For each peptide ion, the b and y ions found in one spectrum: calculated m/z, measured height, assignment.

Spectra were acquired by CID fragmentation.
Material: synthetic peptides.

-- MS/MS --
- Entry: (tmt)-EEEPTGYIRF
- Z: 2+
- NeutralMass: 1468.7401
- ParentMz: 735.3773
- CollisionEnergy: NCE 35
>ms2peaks
[322.187,3] [y2]
[359.213,22] [b1]
[435.271,6] [y3]
[488.255,39] [b2]
[598.335,3] [y4]
[617.298,86] [b3]
[652.838,89] [b9++]
[655.356,7] [y5]
[714.351,5] [b4]
[756.404,1] [y6]
[815.398,12] [b5]
[853.457,100] [y7]
[872.420,27] [b6]
[982.499,36] [y8]
[1035.483,44] [b7]
[1111.542,26] [y9]
[1148.567,19] [b8]

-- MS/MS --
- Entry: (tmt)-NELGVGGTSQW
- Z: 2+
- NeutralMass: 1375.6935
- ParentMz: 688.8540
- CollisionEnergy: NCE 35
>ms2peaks
[205.097,5] [y1]
[333.156,7] [y2]
[344.213,4] [b1]
[420.188,7] [y3]
[473.256,9] [b2]
[521.235,6] [y4]
[578.257,60] [y5]
[586.340,100] [b3]
[635.278,50] [y6]
[643.361,12] [b4]
[734.347,6] [y7]
[742.430,76] [b5]
[791.368,23] [y8]
[799.451,12] [b6]
[856.473,8] [b7]
[904.452,7] [y9]
[957.520,23] [b8]
[1033.495,3] [y10]
[1044.552,15] [b9]
[1172.611,22] [b10]

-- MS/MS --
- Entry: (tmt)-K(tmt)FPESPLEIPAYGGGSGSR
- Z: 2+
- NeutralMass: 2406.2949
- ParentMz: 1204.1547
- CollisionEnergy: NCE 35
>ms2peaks
[575.778,3] [y12++]
[577.269,10] [y7]
[587.428,45] [b1]
[734.497,35] [b2]
[740.332,6] [y8]
[811.369,6] [y9]
[908.422,77] [y10]
[910.944,6] [y18++]
[916.024,100] [b12++]
[960.592,35] [b4]
[1001.556,6] [b15++]
[1021.506,55] [y11]
[1045.072,3] [b16++]
[1047.624,23] [b5]
[1073.583,3] [b17++]
[1117.099,10] [b18++]
[1144.677,3] [b6]
[1150.549,97] [y12]
[1257.761,10] [b7]
[1263.633,3] [y13]
[1360.686,35] [y14]
[1386.803,58] [b8]
[1447.718,48] [y15]
[1499.887,68] [b9]
[1576.760,3] [y16]
[1667.977,6] [b11]
[1673.813,84] [y17]
[1820.881,48] [y18]
[1831.041,6] [b12]

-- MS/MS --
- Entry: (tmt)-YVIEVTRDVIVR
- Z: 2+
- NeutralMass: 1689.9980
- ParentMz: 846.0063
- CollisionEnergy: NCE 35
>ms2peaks
[274.187,2] [y2]
[387.271,2] [y3]
[393.234,17] [b1]
[479.296,2] [y8++]
[486.340,77] [y4]
[492.302,18] [b2]
[545.827,1] [b7++]
[600.359,2] [y10++]
[601.367,16] [y5]
[603.340,17] [b8++]
[605.386,14] [b3]
[649.893,4] [y11++]
[652.874,9] [b9++]
[709.416,17] [b10++]
[734.429,31] [b4]
[757.468,2] [y6]
[758.950,36] [b11++]
[833.497,8] [b5]
[858.516,2] [y7]
[934.545,4] [b6]
[957.584,12] [y8]
[1086.627,3] [y9]
[1090.646,11] [b7]
[1199.711,4] [y10]
[1205.673,100] [b8]
[1298.779,2] [y11]
[1304.741,6] [b9]
[1417.825,8] [b10]
[1516.894,34] [b11]

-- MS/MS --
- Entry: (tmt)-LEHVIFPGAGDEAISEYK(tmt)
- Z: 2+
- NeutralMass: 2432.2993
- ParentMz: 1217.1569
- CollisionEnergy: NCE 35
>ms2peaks
[343.254,1] [b1]
[376.276,3] [y1]
[472.297,16] [b2]
[539.339,12] [y2]
[609.356,38] [b3]
[668.382,3] [y3]
[708.424,53] [b4]
[755.414,17] [y4]
[783.412,1] [b13++]
[821.508,61] [b5]
[868.498,5] [y5]
[939.535,21] [y6]
[968.577,66] [b6]
[981.512,3] [y16++]
[1046.033,3] [y17++]
[1065.629,2] [b7]
[1068.578,31] [y7]
[1122.651,4] [b8]
[1183.604,4] [y8]
[1193.688,7] [b9]
[1240.626,10] [y9]
[1250.709,2] [b10]
[1311.663,5] [y10]
[1365.736,16] [b11]
[1368.684,18] [y11]
[1465.737,100] [y12]
[1494.779,3] [b12]
[1565.816,3] [b13]
[1612.806,40] [y13]
[1678.900,5] [b14]
[1725.890,25] [y14]
[1824.958,8] [y15]
[1894.975,4] [b16]
[1962.017,5] [y16]

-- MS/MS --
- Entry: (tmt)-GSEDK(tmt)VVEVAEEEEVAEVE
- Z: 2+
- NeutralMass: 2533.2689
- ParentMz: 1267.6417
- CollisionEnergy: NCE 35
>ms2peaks
[503.266,3] [b3]
[546.277,1] [y5]
[618.293,19] [b4]
[701.403,12] [b9++]
[736.922,8] [b10++]
[801.443,20] [b11++]
[865.964,24] [b12++]
[930.486,36] [b13++]
[958.999,15] [y15++]
[975.551,7] [b5]
[995.007,79] [b14++]
[1016.512,3] [y16++]
[1044.541,100] [b15++]
[1062.447,3] [y9]
[1074.620,12] [b6]
[1080.060,78] [b16++]
[1124.550,2] [y18++]
[1133.484,2] [y10]
[1144.581,90] [b17++]
[1173.688,20] [b7]
[1194.115,44] [b18++]
[1302.731,12] [b8]
[1361.595,2] [y12]
[1401.799,14] [b9]
[1472.836,9] [b10]
[1601.879,7] [b11]
[1730.921,5] [b12]
[1859.964,2] [b13]
[1916.990,6] [y15]
[1989.006,2] [b14]

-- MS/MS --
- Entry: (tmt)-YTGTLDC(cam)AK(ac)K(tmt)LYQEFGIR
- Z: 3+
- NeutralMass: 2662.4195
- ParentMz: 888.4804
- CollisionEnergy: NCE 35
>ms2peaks
[288.203,1] [y2]
[345.224,10] [y3]
[375.201,2] [y6++]
[393.234,18] [b1]
[456.732,3] [y7++]
[492.293,45] [y4]
[494.281,16] [b2]
[513.274,3] [y8++]
[551.303,7] [b3]
[621.336,12] [y5]
[641.321,3] [b9++]
[652.350,19] [b4]
[691.903,13] [y9++]
[749.394,21] [y6]
[765.434,17] [b5]
[776.956,13] [y10++]
[812.475,20] [y11++]
[819.950,80] [b10++]
[876.492,19] [b11++]
[880.461,55] [b6]
[892.490,50] [y12++]
[912.457,31] [y7]
[950.003,13] [y13++]
[958.024,21] [b12++]
[1006.545,11] [y14++]
[1022.053,23] [b13++]
[1025.542,32] [y8]
[1040.492,9] [b7]
[1057.069,7] [y15++]
[1085.580,30] [y16++]
[1086.574,100] [b14++]
[1111.529,7] [b8]
[1136.104,65] [y17++]
[1160.108,8] [b15++]
[1188.619,38] [b16++]
[1245.161,40] [b17++]
[1281.635,10] [b9]
[1382.799,10] [y9]
[1552.905,3] [y10]
[1623.942,2] [y11]
[1783.973,2] [y12]

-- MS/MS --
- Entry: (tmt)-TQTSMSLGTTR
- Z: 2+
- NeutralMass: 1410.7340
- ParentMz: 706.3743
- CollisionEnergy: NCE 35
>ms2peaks
[276.167,12] [y2]
[331.218,50] [b1]
[377.214,15] [y3]
[383.200,3] [y7++]
[426.716,3] [y8++]
[434.236,26] [y4]
[459.276,47] [b2]
[477.240,12] [y9++]
[541.269,3] [y10++]
[547.320,21] [y5]
[560.324,50] [b3]
[634.352,44] [y6]
[647.356,59] [b4]
[765.392,29] [y7]
[778.397,56] [b5]
[852.424,68] [y8]
[865.429,91] [b6]
[953.472,91] [y9]
[978.513,76] [b7]
[1035.534,62] [b8]
[1081.531,100] [y10]
[1136.582,41] [b9]
[1237.630,35] [b10]

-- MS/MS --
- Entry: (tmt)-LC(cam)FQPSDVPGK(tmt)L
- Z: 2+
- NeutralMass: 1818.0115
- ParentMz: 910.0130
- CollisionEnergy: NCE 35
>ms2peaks
[343.254,12] [b1]
[472.784,2] [y7++]
[489.360,9] [y2]
[503.285,14] [b2]
[546.381,6] [y3]
[585.340,2] [y9++]
[643.434,89] [y4]
[650.353,19] [b3]
[658.874,3] [y10++]
[738.890,5] [y11++]
[742.502,90] [y5]
[778.412,93] [b4]
[844.466,58] [b11++]
[857.529,20] [y6]
[875.465,4] [b5]
[944.561,5] [y7]
[962.497,4] [b6]
[1041.614,80] [y8]
[1077.524,100] [b7]
[1169.673,6] [y9]
[1176.592,40] [b8]
[1273.645,2] [b9]
[1316.741,11] [y10]
[1330.666,3] [b10]
[1476.772,12] [y11]

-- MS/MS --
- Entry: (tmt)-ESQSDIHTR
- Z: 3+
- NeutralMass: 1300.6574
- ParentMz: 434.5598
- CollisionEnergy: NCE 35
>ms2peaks
[175.119,18] [y1]
[207.116,10] [y3++]
[263.658,25] [y4++]
[276.167,11] [y2]
[321.172,5] [y5++]
[359.213,5] [b1]
[364.688,8] [y6++]
[413.226,100] [y3]
[446.245,4] [b2]
[472.233,4] [y8++]
[513.756,9] [b7++]
[526.310,11] [y4]
[564.280,15] [b8++]
[574.303,10] [b3]
[641.337,4] [y5]
[661.335,2] [b4]
[728.369,4] [y6]
[776.362,14] [b5]
[889.446,3] [b6]

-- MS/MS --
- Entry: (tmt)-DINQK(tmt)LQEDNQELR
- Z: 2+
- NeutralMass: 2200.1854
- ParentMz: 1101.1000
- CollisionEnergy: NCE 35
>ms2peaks
[345.197,6] [b1]
[417.246,2] [y3]
[458.281,2] [b2]
[545.304,1] [y4]
[572.324,2] [b3]
[649.895,3] [b7++]
[659.347,48] [y5]
[700.383,4] [b4]
[714.417,4] [b8++]
[771.930,8] [b9++]
[774.374,11] [y6]
[815.442,5] [y11++]
[828.951,3] [b10++]
[872.463,6] [y12++]
[892.981,3] [b11++]
[903.417,4] [y7]
[929.005,100] [y13++]
[957.502,12] [b12++]
[1014.044,20] [b13++]
[1031.475,6] [y8]
[1057.641,24] [b5]
[1144.559,7] [y9]
[1170.725,6] [b6]
[1298.783,6] [b7]
[1427.826,7] [b8]
[1501.817,3] [y10]
[1542.853,34] [b9]
[1629.876,2] [y11]
[1656.896,2] [b10]
[1743.919,4] [y12]
[1857.003,3] [y13]
[1913.997,5] [b12]

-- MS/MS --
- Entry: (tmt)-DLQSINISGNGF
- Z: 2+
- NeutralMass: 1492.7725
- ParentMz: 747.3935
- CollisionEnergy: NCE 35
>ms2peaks
[337.151,4] [y3]
[345.197,28] [b1]
[458.281,8] [b2]
[481.204,42] [y5]
[586.340,16] [b3]
[594.288,10] [y6]
[673.372,26] [b4]
[708.331,50] [y7]
[786.456,70] [b5]
[821.415,6] [y8]
[900.499,14] [b6]
[908.447,10] [y9]
[1013.583,100] [b7]
[1036.506,6] [y10]
[1100.615,14] [b8]
[1149.590,14] [y11]
[1157.636,4] [b9]

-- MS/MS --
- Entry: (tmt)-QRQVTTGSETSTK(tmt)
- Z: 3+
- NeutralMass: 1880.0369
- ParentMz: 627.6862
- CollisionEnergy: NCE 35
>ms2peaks
[239.165,2] [y2++]
[321.698,5] [b3++]
[358.229,6] [b1]
[371.232,6] [b4++]
[376.276,26] [y1]
[421.756,7] [b5++]
[441.243,3] [y6++]
[469.753,5] [y7++]
[472.280,16] [b6++]
[477.323,40] [y2]
[500.790,10] [b7++]
[514.330,6] [b2]
[520.277,2] [y8++]
[544.307,22] [b8++]
[564.355,63] [y3]
[570.801,12] [y9++]
[608.828,100] [b9++]
[620.335,3] [y10++]
[642.388,2] [b3]
[659.352,34] [b10++]
[665.403,57] [y4]
[684.364,3] [y11++]
[702.868,24] [b11++]
[741.457,5] [b4]
[753.391,12] [b12++]
[762.415,9] [y12++]
[794.446,13] [y5]
[842.505,6] [b5]
[881.478,8] [y6]
[938.499,10] [y7]
[943.552,1] [b6]
[1000.574,3] [b7]
[1039.547,6] [y8]
[1087.606,5] [b8]
[1140.595,3] [y9]
[1216.648,6] [b9]